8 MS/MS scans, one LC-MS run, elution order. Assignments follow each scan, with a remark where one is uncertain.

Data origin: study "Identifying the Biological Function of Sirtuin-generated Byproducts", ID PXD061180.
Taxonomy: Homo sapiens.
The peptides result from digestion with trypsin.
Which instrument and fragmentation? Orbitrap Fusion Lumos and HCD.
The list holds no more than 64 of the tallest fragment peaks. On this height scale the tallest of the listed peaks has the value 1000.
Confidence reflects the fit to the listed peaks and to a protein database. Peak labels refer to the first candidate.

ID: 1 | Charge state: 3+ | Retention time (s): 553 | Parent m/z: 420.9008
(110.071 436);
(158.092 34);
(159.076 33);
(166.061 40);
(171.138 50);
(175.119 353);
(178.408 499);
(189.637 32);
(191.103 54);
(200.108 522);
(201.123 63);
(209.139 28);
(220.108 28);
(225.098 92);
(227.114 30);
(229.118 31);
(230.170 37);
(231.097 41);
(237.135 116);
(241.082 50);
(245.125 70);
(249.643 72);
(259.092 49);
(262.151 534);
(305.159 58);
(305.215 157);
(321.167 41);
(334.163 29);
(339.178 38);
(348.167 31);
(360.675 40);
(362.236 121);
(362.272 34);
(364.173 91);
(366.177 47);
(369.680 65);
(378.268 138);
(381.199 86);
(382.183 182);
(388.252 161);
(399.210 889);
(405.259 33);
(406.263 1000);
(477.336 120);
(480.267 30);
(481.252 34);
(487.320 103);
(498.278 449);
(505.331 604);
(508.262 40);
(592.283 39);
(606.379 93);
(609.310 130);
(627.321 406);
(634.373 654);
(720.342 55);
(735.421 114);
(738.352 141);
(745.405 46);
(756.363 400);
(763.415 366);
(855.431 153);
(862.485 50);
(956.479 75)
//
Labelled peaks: {"175.119": "y1", "262.151": "y2", "399.210": "y3", "200.108": "y3^2", "498.278": "y4", "249.643": "y4^2", "627.321": "y5", "756.363": "y6", "855.431": "y7", "406.263": "b1", "505.331": "b2", "634.373": "b3", "763.415": "b4", "862.485": "b5", "158.092": "y1-NH3", "245.125": "y2-NH3", "381.199": "y3-H2O", "382.183": "y3-NH3", "191.103": "y3-H2O^2", "480.267": "y4-H2O", "481.252": "y4-NH3", "609.310": "y5-H2O", "305.159": "y5-H2O^2", "738.352": "y6-H2O", "369.680": "y6-H2O^2", "487.320": "b2-H2O", "745.405": "b4-H2O", "378.268": "a1", "477.336": "a2", "606.379": "a3", "735.421": "a4", "201.123": "int VE-CO", "209.139": "int VH-CO", "225.098": "int HS", "229.118": "int VE", "231.097": "int EE-CO", "237.135": "int VH", "241.082": "int EE-H2O", "259.092": "int EE", "348.167": "int EVH-H2O", "366.177": "int EVH", "110.071": "imm H", "305.215": "whole tag"}
Possible identities:
- (+304.21)-TVEEVHSR (0.99)
Explained intensity: 85%
Bond coverage: 7 of 7
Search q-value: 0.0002
Species: Homo sapiens
Order not shown by the fragments: none

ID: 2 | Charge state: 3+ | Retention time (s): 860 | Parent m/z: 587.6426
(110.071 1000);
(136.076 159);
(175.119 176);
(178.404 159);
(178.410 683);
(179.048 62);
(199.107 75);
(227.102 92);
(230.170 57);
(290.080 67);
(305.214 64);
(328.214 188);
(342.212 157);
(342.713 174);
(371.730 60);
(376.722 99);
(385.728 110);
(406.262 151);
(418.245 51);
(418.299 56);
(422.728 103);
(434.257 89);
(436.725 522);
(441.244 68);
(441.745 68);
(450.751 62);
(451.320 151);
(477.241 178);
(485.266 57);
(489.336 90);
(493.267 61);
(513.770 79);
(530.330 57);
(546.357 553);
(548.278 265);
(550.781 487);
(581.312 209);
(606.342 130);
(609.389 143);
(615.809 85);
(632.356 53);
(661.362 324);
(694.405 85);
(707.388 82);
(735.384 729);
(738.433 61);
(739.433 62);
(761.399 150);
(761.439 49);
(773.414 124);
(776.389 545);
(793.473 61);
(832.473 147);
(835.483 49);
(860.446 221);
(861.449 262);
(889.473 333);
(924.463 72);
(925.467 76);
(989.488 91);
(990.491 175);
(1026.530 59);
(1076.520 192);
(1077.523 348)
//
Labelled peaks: {"175.119": "y1", "477.241": "y5", "548.278": "y6", "661.362": "y7", "776.389": "y8", "889.473": "y9", "1026.530": "y10", "513.770": "y10^2", "434.257": "b1", "606.342": "b3", "735.384": "b4", "436.725": "b5^2", "493.267": "b6^2", "550.781": "b7^2", "406.262": "a1", "707.388": "a4", "110.071": "imm H", "305.214": "whole tag"}
Possible identities:
- (+304.21)-ETAEHLDLAGASSR (0.99)
Explained intensity: 46%
Bond coverage: 9 of 13
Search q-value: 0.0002
Species: Homo sapiens
Order not shown by the fragments: T2-A3, G10-S13

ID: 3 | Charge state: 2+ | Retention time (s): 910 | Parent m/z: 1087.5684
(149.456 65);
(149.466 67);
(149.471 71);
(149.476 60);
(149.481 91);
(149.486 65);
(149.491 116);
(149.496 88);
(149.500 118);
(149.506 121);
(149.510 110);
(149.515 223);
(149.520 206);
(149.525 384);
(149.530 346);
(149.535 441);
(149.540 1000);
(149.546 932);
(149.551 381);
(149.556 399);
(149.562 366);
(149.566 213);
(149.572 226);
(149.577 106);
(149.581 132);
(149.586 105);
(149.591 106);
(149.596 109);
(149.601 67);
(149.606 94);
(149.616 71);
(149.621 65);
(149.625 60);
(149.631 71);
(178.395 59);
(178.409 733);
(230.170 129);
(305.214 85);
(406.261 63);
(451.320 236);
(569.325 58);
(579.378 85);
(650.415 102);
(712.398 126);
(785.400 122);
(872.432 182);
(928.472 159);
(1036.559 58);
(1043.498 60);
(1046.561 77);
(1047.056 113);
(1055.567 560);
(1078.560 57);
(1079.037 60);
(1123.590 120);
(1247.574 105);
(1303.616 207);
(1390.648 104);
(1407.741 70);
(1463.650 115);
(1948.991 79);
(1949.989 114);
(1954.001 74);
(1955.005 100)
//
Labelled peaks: {"451.320": "y1", "579.378": "y2", "650.415": "y3", "1036.559": "y6", "1123.590": "y7", "1407.741": "y10", "1055.567": "prec-CH4SO^2", "1078.560": "prec-H2O^2", "305.214": "whole tag"}
Possible identities:
- (+304.21)-SM(+15.99)VENGLSEQEAQK(+304.21) (0.70)

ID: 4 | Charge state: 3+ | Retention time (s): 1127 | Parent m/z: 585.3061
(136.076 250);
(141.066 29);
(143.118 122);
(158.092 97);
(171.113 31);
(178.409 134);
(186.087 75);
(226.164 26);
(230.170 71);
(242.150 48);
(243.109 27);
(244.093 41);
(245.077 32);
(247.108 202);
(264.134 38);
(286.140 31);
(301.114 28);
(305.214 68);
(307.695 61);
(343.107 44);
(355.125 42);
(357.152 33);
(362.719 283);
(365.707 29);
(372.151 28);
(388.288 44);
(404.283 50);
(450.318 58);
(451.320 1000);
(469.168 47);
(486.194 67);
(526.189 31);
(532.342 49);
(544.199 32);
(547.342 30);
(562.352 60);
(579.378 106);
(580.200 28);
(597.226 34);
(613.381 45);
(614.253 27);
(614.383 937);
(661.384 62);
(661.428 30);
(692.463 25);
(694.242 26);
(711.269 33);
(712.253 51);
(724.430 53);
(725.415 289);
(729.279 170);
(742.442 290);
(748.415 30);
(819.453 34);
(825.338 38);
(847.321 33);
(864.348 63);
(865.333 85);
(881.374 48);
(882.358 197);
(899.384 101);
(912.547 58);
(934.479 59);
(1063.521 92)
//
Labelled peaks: {"451.320": "y1", "226.164": "y1^2", "614.383": "y2", "307.695": "y2^2", "742.442": "y3", "912.547": "y5", "186.087": "b2", "243.109": "b3", "357.152": "b4", "486.194": "b5", "614.253": "b6", "729.279": "b7", "899.384": "b9", "724.430": "y3-H2O", "725.415": "y3-NH3", "469.168": "b5-NH3", "597.226": "b6-NH3", "711.269": "b7-H2O", "712.253": "b7-NH3", "825.338": "b8-NH3", "881.374": "b9-H2O", "882.358": "b9-NH3", "158.092": "a2", "143.118": "int LG-CO", "171.113": "int LG", "242.150": "int IQ", "244.093": "int NE", "286.140": "int DLG", "301.114": "int GNE", "372.151": "int NEQ", "136.076": "imm Y", "305.214": "whole tag"}
Possible identities:
- NAGNEQDLGIQYK(+304.21) (0.99)
Explained intensity: 69%
Bond coverage: 11 of 12
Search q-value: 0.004
Species: Homo sapiens
Order not shown by the fragments: N1-A2

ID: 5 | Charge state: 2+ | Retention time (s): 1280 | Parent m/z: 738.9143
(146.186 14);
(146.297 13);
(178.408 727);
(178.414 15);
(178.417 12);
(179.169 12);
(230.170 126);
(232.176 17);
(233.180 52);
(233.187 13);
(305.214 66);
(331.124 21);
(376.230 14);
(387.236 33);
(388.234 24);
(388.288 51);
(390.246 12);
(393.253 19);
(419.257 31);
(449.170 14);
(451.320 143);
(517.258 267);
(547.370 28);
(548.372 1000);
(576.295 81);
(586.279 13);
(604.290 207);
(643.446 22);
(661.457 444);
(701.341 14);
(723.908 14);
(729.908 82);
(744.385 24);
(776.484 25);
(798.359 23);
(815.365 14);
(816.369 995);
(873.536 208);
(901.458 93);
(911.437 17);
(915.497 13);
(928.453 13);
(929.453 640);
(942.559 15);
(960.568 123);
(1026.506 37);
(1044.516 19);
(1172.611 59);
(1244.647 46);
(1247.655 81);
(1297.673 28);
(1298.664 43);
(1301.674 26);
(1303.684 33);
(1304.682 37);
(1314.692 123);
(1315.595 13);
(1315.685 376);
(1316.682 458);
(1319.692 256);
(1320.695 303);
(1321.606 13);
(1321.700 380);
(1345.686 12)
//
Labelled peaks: {"451.320": "y1", "548.372": "y2", "661.457": "y3", "776.484": "y4", "873.536": "y5", "960.568": "y6", "517.258": "b2", "604.290": "b3", "701.341": "b4", "816.369": "b5", "929.453": "b6", "1026.506": "b7", "643.446": "y3-H2O", "942.559": "y6-H2O", "586.279": "b3-H2O", "798.359": "b5-H2O", "911.437": "b6-H2O", "576.295": "a3", "901.458": "a6", "729.908": "prec-H2O^2", "305.214": "whole tag"}
Possible identities:
- (+304.21)-D(-18.01)DSPDLPK(+304.21) (0.50)
- (+304.21)-DD(-18.01)SPDLPK(+304.21) (0.40)
Positional isomers that this scan does not fully resolve.
Species: Bos taurus

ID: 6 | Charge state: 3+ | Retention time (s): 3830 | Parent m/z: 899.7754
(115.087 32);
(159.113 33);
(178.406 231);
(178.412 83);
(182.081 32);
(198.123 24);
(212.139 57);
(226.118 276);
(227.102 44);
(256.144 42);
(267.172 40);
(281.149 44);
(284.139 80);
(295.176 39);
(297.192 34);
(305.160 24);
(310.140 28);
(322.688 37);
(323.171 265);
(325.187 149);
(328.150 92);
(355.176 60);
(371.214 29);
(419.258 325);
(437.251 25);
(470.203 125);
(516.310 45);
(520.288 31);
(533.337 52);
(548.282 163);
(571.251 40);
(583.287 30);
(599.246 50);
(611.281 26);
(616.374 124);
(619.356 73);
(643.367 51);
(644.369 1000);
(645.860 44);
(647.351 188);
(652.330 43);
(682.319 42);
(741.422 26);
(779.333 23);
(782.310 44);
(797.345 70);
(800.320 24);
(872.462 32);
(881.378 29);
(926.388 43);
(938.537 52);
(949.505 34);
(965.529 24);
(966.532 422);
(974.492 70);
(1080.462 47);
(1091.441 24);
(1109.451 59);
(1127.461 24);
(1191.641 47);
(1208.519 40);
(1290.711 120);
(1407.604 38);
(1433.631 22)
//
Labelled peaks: {"182.081": "y1", "281.149": "y2", "1080.462": "y10", "1407.604": "y13", "419.258": "b1", "516.310": "b2", "644.369": "b3", "741.422": "b4", "966.532": "b6", "1191.641": "b8", "1290.711": "b9", "949.505": "b6-NH3", "616.374": "a3", "938.537": "a6", "198.123": "int PQ-CO", "226.118": "int PQ", "227.102": "int PE", "256.144": "int PW-CO", "284.139": "int PW", "310.140": "int PET-H2O", "323.171": "int PQP", "325.187": "int PQV", "328.150": "int PET", "355.176": "int PWA", "470.203": "int PWAD", "548.282": "int PQPPQ", "599.246": "int PWADE", "611.281": "int PETPW", "647.351": "int PPQPQV", "652.330": "int PQVPET", "682.319": "int PETPWA"}
Possible identities:
- (+304.21)-NPQPPQPQVPETPWADEGGSVY (0.99)
Explained intensity: 73%
Bond coverage: 10 of 21
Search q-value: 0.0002
Species: Homo sapiens
Order not shown by the fragments: P5-Q6, P7-Q8, P10-T12, P13-S20

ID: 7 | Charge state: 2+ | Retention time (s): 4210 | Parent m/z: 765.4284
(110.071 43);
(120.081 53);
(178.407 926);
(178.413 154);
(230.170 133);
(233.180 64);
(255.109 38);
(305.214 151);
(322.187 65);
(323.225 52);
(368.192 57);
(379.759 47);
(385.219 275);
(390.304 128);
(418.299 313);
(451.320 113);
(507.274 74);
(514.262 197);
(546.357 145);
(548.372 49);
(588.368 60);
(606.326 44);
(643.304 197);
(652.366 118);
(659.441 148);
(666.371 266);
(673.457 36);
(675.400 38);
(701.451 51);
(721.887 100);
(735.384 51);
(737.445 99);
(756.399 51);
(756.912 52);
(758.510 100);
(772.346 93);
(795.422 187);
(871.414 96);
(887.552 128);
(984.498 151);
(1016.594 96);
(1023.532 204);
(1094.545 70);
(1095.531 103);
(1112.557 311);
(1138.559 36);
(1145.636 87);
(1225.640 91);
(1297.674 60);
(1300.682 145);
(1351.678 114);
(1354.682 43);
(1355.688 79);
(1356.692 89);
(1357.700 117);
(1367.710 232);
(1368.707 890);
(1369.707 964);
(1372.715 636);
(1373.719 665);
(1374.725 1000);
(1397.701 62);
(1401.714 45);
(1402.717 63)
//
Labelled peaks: {"385.219": "y3", "514.262": "y4", "643.304": "y5", "772.346": "y6", "871.414": "y7", "984.498": "y8", "1112.557": "y9", "418.299": "b1", "546.357": "b2", "659.441": "b3", "758.510": "b4", "887.552": "b5", "1016.594": "b6", "1145.636": "b7", "255.109": "y2-NH3", "368.192": "y3-NH3", "1094.545": "y9-H2O", "1095.531": "y9-NH3", "390.304": "a1", "756.912": "prec-NH3^2", "305.214": "whole tag"}
Possible identities:
- (+304.21)-IQLVEEELD(-18.01)R (0.85)
Explained intensity: 26%
Bond coverage: 7 of 9
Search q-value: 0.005
Order not shown by the fragments: L8-R10

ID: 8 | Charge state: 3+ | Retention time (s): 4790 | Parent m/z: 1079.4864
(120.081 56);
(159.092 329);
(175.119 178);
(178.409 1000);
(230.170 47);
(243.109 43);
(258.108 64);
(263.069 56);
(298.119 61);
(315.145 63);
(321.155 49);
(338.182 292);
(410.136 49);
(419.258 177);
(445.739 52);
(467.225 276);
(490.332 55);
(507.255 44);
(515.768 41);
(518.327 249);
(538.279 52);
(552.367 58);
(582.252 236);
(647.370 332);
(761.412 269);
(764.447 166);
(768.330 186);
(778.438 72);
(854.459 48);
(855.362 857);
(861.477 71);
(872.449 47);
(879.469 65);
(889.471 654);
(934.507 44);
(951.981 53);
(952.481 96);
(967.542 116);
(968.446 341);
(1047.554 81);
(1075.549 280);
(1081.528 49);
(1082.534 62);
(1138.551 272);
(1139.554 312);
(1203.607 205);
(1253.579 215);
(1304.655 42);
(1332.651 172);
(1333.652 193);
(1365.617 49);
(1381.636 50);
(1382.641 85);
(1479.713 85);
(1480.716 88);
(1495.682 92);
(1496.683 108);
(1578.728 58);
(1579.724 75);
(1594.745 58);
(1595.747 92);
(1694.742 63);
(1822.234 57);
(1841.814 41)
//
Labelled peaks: {"175.119": "y1", "338.182": "y2", "467.225": "y3", "582.252": "y4", "768.330": "y5", "855.362": "y6", "968.446": "y7", "1081.528": "y8", "1138.551": "y9", "1253.579": "y10", "1381.636": "y11", "1495.682": "y12", "419.258": "b1", "518.327": "b2", "647.370": "b3", "761.412": "b4", "889.471": "b5", "1075.549": "b6", "1203.607": "b7", "1332.651": "b8", "1479.713": "b9", "1594.745": "b10", "321.155": "y2-NH3", "1578.728": "y13-CH4SO", "872.449": "b5-NH3", "490.332": "a2", "861.477": "a5", "1047.554": "a6", "1304.655": "a8", "243.109": "int NQ", "258.108": "int QE", "263.069": "int DM(+15.99)", "315.145": "int QW", "410.136": "int FDM(+15.99)", "120.081": "imm F", "159.092": "imm W", "1082.534": "y8 13C", "1139.554": "y9 13C", "1333.652": "b8 13C", "1480.716": "b9 13C", "1496.683": "y12 13C", "1579.724": "y13-CH4SO 13C", "1595.747": "b10 13C"}
Possible identities:
- (+304.21)-NVENQWQEFDM(+15.99)NQDGLISWDEYR (0.99)
Explained intensity: 77%
Bond coverage: 22 of 22
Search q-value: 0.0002
Order not shown by the fragments: none